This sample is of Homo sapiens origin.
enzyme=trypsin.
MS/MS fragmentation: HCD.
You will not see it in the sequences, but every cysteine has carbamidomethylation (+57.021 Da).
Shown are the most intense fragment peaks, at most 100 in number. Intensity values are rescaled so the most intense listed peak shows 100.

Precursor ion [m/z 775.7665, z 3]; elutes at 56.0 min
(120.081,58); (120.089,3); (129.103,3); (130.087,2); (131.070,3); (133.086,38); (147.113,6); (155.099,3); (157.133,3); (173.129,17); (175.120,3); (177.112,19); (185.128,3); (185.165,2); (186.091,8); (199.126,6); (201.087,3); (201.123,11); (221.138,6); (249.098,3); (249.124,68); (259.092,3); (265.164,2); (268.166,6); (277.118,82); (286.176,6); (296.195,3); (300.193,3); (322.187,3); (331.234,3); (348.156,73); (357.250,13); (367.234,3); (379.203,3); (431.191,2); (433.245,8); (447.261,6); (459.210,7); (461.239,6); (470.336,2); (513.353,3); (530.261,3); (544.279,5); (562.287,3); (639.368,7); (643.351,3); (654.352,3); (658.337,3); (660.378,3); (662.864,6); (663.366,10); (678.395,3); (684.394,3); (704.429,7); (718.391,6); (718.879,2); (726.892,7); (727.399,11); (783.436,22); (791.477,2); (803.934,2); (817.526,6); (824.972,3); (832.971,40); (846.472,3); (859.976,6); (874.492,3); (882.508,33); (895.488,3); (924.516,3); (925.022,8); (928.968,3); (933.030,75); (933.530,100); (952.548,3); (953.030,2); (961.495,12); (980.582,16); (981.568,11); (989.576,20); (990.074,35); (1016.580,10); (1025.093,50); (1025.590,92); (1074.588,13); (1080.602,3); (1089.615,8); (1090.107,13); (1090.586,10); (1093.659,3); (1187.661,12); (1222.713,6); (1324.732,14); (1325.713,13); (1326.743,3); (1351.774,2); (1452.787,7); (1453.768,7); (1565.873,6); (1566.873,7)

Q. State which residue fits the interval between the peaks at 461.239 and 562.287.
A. A residue mass of 101.048, that of threonine (T), matches the observed gap of 101.048.

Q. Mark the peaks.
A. 147.113: y1, 331.234: y3, 961.495: y8, 1074.588: y9, 1187.661: y10, 1324.732: y11, 662.864: y11 2+, 1452.787: y12, 726.892: y12 2+, 1565.873: y13, 783.436: y13 2+, 832.971: y14 2+, 882.508: y15 2+, 933.030: y16 2+, 989.576: y17 2+, 1025.093: y18 2+, 1089.615: y19 2+, 277.118: b2, 348.156: b3, 461.239: b4, 562.287: b5, 1090.107: b19 2+, 129.103: y1-H2O, 130.087: y1-NH3, 654.352: y11-NH3 2+, 718.391: y12-NH3 2+, 1016.580: y18-NH3 2+, 1080.602: y19-H2O 2+, 544.279: b5-H2O, 643.351: b6-H2O, 859.976: b15-H2O 2+, 924.516: b16-H2O 2+, 249.124: a2, 433.245: a4, 157.133: AL-CO internal, 173.129: TV-CO internal, 185.128: AL internal, 201.087: EA internal, 201.123: TV internal, 259.092: EE internal, 268.166: ALT-H2O internal, 286.176: ALT internal, 300.193: TVV internal, 120.081: Imm-F, 663.366: y11 2+ M+1, 727.399: y12 2+ M+1, 933.530: y16 2+ M+1, 990.074: y17 2+ M+1, 1025.590: y18 2+ M+1, 1566.873: y13 M+1

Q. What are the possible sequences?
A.
1) FEALTVVIQHLLSEREEALK [secure]

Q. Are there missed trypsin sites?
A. Yes; the enzyme missed 1, after R15.